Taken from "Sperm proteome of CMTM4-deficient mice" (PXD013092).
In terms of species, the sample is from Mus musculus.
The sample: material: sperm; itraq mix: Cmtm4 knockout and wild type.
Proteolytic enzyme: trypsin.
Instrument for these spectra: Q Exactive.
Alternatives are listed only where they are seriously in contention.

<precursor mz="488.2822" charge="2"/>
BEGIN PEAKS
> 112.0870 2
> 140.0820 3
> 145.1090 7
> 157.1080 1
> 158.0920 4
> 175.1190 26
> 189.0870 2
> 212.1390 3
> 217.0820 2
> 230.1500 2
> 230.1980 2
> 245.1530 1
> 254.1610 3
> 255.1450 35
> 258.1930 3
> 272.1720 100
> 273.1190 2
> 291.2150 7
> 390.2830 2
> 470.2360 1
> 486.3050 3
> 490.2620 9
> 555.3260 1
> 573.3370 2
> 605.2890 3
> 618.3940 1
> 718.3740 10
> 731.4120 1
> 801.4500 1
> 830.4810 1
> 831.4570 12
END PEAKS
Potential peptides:
#1 (itraq4)-ILDSLDR (confidence 0.98)
Theoretical neutral mass: 974.5518 Da
Precursor mass error: -2.0 ppm
Explained intensity: 30%
Backbone bonds with an ion: 5 of 6
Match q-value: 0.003
Measured neutral mass: 974.550 Da
Order taken from the database: L5-D6
Peaks accounted for:
- 175.1190: y1
- 490.2620: y4
- 605.2890: y5
- 718.3740: y6
- 258.1930: b1
- 486.3050: b3
- 573.3370: b4
- 801.4500: b6
- 157.1080: y1-H2O
- 158.0920: y1-NH3
- 273.1190: y2-NH3
- 555.3260: b4-H2O
- 230.1980: a1
- 112.0870: imm R-NH3
- 145.1090: cleaved tag